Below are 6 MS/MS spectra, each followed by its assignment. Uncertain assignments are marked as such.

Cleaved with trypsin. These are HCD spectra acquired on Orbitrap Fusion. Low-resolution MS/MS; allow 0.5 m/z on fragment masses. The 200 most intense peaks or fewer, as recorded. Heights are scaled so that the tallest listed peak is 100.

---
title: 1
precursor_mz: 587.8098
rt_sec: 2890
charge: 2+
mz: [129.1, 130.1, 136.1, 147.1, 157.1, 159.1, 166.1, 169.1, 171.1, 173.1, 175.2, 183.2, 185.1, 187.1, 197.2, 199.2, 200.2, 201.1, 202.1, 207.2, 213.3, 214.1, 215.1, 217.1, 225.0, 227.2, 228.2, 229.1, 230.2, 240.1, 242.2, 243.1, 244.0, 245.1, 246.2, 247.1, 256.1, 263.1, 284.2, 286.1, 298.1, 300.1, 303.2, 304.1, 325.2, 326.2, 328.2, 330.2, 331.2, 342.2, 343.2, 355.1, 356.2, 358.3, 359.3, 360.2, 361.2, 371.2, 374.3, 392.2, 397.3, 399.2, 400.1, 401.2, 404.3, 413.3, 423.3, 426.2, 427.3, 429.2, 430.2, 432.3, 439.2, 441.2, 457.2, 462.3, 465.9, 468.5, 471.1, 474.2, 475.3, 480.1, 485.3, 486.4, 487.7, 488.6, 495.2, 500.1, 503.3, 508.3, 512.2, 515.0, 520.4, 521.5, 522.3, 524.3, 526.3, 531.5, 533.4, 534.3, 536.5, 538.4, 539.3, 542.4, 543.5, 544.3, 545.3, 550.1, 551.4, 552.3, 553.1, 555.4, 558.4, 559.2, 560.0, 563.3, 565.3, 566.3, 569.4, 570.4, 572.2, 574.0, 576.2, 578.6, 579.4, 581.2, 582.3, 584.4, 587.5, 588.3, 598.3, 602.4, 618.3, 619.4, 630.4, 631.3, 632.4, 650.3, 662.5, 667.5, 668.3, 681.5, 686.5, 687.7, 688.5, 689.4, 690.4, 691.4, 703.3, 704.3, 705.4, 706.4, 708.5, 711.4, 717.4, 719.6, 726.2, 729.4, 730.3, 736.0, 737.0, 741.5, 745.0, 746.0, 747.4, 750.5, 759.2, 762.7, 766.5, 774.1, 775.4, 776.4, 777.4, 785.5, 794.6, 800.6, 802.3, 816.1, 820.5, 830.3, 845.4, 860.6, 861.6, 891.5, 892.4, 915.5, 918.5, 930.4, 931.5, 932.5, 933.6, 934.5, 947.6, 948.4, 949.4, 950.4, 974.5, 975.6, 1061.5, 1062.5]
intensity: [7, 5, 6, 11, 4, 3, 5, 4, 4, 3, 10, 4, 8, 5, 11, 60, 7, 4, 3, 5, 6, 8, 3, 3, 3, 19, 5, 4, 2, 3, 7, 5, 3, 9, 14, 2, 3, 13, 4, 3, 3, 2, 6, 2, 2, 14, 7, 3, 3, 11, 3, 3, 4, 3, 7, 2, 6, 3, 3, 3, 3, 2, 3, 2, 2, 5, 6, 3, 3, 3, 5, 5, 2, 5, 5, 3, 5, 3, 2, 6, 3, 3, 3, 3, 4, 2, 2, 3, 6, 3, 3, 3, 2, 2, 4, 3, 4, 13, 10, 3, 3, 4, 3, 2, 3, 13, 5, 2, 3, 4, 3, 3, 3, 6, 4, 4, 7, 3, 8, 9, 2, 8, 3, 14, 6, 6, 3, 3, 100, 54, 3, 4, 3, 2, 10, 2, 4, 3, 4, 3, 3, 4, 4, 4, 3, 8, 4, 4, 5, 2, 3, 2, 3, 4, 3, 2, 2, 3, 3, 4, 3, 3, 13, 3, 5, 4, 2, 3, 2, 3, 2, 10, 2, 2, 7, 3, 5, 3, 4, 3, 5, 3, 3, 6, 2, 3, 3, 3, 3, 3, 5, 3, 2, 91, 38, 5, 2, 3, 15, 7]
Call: LLGDNEC[Propionamide]LVK, probability 75%; alternatively none of these, probability 25%
Explained peaks:
  147.1 y1
  246.2 y2
  359.3 y3
  533.4 y4
  776.4 y6
  948.4 y8
  1061.5 y9
  531.5 y9++
  227.2 b2
  284.2 b3
  342.2 y3-NH3
  199.2 a2
  360.2 y3 M+1
  534.3 y4 M+1
  777.4 y6 M+1
  949.4 y8 M+1
  1062.5 y9 M+1

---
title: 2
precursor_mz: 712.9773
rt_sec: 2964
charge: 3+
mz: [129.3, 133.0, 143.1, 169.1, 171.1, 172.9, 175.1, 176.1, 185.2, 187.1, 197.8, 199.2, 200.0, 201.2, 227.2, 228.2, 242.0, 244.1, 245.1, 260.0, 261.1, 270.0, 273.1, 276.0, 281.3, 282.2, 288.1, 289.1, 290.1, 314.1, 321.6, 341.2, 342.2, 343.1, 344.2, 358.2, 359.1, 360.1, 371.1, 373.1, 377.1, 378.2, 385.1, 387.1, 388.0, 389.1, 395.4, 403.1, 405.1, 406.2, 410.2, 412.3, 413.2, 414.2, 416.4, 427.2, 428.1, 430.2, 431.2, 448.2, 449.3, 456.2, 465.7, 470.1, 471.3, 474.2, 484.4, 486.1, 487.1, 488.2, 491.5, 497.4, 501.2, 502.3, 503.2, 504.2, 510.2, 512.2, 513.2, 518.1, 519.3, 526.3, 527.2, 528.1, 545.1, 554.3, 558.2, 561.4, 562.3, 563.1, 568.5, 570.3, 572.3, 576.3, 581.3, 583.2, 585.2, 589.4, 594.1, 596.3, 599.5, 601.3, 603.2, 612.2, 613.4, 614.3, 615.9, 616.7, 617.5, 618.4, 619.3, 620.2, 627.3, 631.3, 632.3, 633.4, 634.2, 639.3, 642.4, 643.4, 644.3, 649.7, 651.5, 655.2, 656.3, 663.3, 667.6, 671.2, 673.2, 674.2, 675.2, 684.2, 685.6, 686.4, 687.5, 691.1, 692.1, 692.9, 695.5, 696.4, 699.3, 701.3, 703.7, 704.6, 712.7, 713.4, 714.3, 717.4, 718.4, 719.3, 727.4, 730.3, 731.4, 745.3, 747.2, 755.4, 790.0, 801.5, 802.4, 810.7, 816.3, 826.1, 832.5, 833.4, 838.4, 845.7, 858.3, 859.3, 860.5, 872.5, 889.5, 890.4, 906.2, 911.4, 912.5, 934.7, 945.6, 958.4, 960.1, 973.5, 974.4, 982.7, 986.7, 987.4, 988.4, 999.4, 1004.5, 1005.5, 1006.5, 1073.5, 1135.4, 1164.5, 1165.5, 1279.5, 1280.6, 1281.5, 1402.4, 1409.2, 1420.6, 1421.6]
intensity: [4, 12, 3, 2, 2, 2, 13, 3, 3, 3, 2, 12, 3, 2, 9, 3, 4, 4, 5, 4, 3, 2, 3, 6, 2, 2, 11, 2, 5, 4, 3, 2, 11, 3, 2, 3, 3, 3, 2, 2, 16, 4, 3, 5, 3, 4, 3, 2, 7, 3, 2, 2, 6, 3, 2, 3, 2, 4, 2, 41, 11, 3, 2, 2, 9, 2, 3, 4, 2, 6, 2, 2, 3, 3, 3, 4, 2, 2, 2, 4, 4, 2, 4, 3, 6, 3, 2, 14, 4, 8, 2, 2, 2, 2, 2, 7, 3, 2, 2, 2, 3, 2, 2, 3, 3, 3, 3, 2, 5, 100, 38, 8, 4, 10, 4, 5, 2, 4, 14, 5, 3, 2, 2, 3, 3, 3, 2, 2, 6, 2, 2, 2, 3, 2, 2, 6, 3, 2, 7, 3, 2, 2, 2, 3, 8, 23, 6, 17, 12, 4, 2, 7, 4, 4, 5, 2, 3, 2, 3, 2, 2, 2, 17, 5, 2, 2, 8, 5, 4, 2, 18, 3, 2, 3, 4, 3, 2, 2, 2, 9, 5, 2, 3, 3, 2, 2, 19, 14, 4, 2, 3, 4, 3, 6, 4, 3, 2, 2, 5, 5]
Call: LLDEC[Carbamidomethyl]VQDC[Carbamidomethyl]N[Deamidated]GDVGLASDR, probability 99%
Elemental formula: C84H137N25O36S2
Error: +0.1 ppm
Share of listed intensity explained: 44%
Order not fixed by the main ion series: N10-G11
Explained peaks:
  175.1 y1
  290.1 y2
  377.1 y3
  448.2 y4
  561.4 y5
  618.4 y6
  717.4 y7
  832.5 y8
  1004.5 y10
  1164.5 y11
  1279.5 y12
  227.2 b2
  342.2 b3
  471.3 b4
  631.3 b5
  730.3 b6
  858.3 b7
  973.5 b8
  1420.6 b12
  199.2 a2
  889.5 y9 or y16-H2O++
  378.2 y3 M+1
  449.3 y4 M+1
  562.3 y5 M+1
  619.3 y6 M+1
  632.3 b5 M+1
  731.4 b6 M+1
  833.4 y8 M+1
  859.3 b7 M+1
  974.4 b8 M+1
  1005.5 y10 M+1
  1165.5 y11 M+1
  1280.6 y12 M+1
  1421.6 b12 M+1

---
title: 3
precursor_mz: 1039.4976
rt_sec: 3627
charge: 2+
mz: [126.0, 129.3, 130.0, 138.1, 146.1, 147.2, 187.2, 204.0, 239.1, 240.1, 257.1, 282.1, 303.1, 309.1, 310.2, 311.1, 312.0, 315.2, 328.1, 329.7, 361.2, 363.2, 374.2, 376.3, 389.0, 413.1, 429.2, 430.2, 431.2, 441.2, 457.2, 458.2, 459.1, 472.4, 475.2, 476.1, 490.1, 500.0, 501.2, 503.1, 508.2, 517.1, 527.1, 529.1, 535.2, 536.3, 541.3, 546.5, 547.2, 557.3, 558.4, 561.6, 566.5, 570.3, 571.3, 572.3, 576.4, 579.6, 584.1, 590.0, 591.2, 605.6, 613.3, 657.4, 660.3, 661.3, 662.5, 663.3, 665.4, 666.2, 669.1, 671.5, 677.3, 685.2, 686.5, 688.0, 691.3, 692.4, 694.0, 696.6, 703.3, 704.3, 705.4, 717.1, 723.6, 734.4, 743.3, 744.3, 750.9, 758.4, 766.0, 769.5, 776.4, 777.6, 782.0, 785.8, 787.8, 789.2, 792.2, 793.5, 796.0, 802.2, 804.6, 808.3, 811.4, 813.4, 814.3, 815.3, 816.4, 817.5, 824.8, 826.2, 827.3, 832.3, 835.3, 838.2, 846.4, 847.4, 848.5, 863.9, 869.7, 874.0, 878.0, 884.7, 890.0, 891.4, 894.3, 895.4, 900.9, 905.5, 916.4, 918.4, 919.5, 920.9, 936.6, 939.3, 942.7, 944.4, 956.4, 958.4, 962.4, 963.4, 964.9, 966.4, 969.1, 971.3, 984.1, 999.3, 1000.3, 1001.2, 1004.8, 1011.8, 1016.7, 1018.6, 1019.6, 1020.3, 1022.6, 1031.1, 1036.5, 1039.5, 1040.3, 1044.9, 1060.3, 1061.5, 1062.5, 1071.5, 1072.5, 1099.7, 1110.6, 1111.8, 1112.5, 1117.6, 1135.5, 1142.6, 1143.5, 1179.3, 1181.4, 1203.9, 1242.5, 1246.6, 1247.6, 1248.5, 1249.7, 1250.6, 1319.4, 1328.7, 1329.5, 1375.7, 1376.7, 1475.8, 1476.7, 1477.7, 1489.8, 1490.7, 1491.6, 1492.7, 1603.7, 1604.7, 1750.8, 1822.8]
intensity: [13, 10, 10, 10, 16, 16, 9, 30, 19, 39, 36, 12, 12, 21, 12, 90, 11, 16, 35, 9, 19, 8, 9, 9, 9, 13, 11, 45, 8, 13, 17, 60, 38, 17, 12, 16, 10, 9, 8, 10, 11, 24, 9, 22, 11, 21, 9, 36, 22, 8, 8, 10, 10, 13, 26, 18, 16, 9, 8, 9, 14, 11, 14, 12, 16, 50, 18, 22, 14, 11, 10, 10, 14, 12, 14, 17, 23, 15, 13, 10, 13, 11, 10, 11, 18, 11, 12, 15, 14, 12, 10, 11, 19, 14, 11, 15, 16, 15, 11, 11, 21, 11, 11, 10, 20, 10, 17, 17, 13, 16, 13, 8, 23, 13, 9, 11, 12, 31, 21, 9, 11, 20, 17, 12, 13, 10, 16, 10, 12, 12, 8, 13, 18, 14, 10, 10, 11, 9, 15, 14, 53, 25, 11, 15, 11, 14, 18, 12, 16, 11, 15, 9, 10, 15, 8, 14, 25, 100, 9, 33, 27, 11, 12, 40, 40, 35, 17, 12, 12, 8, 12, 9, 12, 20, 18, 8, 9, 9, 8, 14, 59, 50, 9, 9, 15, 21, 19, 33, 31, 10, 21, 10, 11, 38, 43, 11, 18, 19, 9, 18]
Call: QQAFIDGAWVDADN[Deamidated]GQTIK, probability 95%
Elemental formula: C91H136N24O32
Error: +2.6 ppm
Share of listed intensity explained: 31%
Order not fixed by the main ion series: G7-A8, G15-Q16, T17-I18
Explained peaks:
  147.2 y1
  361.2 y3
  546.5 y5
  661.3 y6
  776.4 y7
  847.4 y8
  962.4 y9
  1061.5 y10
  1247.6 y11
  1375.7 y13
  1490.7 y14
  1603.7 y15
  1750.8 y16
  257.1 b2
  328.1 b3
  475.2 b4
  703.3 b6
  758.4 y7-H2O
  944.4 y9-H2O
  239.1 b2-H2O
  240.1 b2-NH3
  311.1 b3-NH3
  457.2 b4-H2O
  458.2 b4-NH3
  570.3 b5-H2O
  571.3 b5-NH3
  685.2 b6-H2O
  743.3 b7-NH3
  813.4 b8-H2O
  814.3 b8-NH3
  662.5 y6 M+1
  848.5 y8 M+1
  963.4 y9 M+1
  1248.5 y11 M+1
  1376.7 y13 M+1
  1491.6 y14 M+1
  1604.7 y15 M+1

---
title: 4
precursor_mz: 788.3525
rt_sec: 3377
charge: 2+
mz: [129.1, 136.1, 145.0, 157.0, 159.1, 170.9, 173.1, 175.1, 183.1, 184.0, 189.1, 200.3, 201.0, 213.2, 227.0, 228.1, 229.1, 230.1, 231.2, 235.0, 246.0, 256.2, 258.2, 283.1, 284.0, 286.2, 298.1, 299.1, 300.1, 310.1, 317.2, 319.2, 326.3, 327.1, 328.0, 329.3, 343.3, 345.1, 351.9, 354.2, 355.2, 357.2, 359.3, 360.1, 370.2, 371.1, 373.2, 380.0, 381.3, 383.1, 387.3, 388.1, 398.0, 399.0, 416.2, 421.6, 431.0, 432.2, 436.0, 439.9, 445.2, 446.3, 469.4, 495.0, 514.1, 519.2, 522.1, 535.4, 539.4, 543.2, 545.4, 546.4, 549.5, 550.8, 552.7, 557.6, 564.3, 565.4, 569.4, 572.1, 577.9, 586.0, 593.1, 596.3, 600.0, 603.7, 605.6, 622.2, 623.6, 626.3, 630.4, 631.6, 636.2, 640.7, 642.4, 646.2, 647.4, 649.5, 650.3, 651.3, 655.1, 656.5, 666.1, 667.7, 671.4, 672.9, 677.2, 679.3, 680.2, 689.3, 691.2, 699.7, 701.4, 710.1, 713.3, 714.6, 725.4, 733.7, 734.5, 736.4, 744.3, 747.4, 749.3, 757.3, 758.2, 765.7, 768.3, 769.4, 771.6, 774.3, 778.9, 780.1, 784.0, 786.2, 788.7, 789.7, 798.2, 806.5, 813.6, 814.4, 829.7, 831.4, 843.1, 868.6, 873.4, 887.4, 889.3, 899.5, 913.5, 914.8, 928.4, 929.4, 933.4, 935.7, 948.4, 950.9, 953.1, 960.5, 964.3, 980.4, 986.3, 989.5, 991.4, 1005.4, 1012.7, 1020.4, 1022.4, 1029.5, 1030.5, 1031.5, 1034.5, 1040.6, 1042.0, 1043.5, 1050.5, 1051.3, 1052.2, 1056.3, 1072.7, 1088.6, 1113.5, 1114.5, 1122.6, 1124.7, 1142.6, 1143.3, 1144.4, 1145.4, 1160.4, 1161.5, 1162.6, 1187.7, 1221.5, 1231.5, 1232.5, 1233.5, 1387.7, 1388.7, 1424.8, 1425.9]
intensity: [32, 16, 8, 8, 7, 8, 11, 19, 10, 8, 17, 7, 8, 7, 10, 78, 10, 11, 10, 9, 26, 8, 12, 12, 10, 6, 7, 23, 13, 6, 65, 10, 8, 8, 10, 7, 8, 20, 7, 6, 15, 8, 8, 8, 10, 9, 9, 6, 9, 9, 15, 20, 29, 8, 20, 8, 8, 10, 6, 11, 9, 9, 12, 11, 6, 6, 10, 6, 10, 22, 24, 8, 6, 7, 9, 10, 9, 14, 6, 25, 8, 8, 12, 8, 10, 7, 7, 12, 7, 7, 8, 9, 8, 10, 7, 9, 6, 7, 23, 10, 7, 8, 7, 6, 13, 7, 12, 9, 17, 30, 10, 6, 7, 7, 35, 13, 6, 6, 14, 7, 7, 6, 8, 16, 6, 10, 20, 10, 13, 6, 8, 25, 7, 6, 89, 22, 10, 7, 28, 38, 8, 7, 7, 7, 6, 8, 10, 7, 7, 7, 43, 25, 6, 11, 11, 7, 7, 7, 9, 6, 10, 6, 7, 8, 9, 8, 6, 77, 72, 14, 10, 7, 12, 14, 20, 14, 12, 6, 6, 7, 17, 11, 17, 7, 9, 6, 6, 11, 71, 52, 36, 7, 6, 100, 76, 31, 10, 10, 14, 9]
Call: STGVAMTDYGC[Carbamidomethyl]MLR[Methyl], probability 50%; alternatively STGVAMTD[Methyl]YGC[Carbamidomethyl]MLR, probability 5%; alternatively none of these, probability 45%
Explained peaks (top candidate):
  650.3 y5
  928.4 y7
  1029.5 y8
  1160.4 y9
  1231.5 y10
  1387.7 y12
  345.1 b4
  416.2 b5
  228.1 b3-H2O
  630.4 b7-H2O
  317.2 a4
  519.2 a6
  189.1 b2 or y1
  136.1 immonium Y
  651.3 y5 M+1
  929.4 y7 M+1
  1161.5 y9 M+1
  1232.5 y10 M+1
  1388.7 y12 M+1

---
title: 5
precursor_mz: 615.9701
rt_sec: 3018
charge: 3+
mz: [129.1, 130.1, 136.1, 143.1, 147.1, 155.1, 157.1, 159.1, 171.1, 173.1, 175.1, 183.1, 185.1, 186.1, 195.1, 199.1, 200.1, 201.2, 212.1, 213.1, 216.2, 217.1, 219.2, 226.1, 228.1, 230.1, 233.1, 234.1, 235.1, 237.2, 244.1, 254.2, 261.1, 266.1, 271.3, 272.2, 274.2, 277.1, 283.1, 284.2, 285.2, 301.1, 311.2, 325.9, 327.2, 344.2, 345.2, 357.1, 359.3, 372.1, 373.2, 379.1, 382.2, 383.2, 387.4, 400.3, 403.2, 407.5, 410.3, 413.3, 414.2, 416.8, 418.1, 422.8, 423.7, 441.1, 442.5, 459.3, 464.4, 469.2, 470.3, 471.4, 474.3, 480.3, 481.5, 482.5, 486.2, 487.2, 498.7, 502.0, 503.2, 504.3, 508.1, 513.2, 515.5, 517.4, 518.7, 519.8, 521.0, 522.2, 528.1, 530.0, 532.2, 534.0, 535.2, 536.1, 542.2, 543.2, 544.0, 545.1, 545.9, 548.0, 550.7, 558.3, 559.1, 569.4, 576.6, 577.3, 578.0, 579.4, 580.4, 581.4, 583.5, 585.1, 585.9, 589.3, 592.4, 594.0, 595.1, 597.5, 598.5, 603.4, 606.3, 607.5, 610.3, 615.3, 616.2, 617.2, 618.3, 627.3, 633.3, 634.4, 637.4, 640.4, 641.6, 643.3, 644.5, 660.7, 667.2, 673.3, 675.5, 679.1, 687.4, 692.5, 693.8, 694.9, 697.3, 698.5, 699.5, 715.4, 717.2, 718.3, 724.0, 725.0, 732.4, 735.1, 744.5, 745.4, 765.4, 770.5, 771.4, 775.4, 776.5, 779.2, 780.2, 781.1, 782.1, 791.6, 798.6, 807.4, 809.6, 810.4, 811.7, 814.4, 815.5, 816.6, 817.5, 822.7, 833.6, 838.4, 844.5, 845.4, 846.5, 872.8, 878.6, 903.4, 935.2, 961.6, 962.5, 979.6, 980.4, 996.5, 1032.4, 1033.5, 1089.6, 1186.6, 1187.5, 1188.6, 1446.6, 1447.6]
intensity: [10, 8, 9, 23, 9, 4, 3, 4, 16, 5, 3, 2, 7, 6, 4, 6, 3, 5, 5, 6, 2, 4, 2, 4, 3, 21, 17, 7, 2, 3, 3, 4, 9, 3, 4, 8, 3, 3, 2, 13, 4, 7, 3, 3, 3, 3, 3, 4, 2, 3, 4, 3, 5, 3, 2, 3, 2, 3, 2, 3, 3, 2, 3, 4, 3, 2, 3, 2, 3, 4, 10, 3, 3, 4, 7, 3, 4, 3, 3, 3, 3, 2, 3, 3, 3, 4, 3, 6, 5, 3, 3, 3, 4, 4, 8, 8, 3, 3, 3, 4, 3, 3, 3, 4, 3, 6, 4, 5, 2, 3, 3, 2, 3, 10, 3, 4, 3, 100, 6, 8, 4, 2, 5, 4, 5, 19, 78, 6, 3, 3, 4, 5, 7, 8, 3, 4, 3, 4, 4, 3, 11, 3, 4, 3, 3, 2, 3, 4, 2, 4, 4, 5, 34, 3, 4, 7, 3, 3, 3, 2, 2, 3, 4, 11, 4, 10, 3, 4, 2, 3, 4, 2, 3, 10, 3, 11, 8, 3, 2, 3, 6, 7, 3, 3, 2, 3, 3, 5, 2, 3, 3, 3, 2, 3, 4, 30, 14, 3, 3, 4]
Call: AVTQPYPGAFC[Propionamide]AVGEHK, probability 90%
Elemental formula: C83H124N22O24S
Error: +0.3 ppm
Share of listed intensity explained: 30%
Order not fixed by the main ion series: A1-V2, G8-C11
Explained peaks:
  147.1 y1
  284.2 y2
  413.3 y3
  470.3 y4
  569.4 y5
  640.4 y6
  1089.6 y10
  1186.6 y11
  594.0 y11++
  675.5 y12++
  724.0 y13++
  171.1 b2
  272.2 b3
  400.3 b4
  129.1 y1-H2O
  779.2 y14-H2O++
  143.1 a2
  814.4 y7 or b8
  136.1 immonium Y
  471.4 y4 M+1
  641.6 y6 M+1
  1187.5 y11 M+1

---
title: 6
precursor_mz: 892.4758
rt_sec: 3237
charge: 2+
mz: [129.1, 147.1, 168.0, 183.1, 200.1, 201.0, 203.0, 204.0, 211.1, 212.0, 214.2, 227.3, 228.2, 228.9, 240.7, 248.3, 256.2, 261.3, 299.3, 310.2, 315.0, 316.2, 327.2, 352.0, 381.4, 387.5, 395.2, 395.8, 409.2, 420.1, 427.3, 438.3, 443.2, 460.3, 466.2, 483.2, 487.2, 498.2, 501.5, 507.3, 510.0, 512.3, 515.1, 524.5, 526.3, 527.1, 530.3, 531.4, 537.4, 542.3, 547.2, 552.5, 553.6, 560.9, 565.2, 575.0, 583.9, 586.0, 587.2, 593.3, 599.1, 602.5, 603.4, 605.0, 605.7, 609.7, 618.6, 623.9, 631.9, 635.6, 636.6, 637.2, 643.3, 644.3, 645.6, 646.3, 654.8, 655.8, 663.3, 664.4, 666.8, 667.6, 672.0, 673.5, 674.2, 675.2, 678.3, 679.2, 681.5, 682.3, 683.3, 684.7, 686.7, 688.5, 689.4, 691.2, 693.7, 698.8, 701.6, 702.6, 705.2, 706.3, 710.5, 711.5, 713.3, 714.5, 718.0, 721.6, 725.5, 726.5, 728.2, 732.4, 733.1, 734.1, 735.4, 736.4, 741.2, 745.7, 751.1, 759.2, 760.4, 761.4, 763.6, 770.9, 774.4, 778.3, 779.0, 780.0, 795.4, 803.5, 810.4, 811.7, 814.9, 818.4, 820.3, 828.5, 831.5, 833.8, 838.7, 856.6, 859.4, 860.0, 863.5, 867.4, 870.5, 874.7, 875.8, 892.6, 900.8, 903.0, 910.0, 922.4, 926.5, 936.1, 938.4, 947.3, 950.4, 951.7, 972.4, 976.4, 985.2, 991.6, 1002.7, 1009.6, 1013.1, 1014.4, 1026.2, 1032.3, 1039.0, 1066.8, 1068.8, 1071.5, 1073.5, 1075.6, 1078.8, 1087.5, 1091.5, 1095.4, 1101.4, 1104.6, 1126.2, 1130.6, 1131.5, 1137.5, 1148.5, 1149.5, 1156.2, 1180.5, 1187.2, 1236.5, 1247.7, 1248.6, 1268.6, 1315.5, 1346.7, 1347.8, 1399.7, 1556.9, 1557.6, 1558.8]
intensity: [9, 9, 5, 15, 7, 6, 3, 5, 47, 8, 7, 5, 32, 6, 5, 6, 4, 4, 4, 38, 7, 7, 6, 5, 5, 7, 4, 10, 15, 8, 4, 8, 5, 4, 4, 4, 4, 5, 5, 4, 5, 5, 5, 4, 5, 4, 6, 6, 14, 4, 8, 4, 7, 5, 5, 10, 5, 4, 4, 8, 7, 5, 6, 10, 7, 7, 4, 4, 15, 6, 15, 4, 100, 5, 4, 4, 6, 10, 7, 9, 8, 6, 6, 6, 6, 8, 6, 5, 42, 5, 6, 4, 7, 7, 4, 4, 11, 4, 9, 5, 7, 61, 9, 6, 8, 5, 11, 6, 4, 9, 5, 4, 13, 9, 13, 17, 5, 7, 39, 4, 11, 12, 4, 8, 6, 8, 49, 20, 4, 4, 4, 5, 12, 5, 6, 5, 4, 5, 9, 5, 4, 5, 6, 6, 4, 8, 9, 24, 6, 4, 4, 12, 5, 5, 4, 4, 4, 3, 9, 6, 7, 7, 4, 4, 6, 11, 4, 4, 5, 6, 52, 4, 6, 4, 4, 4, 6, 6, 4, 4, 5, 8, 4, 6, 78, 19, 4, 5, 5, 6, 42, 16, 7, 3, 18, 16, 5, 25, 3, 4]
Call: no peptide assigned